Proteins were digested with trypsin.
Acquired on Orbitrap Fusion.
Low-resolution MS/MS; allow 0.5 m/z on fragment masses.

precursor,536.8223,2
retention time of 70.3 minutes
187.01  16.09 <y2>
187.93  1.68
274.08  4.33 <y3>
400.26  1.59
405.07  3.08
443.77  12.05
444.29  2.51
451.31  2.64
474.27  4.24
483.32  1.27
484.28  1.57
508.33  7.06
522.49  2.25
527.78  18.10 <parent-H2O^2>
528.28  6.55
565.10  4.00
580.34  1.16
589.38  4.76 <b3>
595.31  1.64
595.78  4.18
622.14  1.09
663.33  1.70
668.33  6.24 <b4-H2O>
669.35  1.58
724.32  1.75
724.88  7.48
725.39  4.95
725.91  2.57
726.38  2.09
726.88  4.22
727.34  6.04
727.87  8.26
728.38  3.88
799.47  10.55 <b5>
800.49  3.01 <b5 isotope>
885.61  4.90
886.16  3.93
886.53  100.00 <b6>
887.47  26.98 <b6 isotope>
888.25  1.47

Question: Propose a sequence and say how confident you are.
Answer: (+304.21)-VANPLSPA (strong)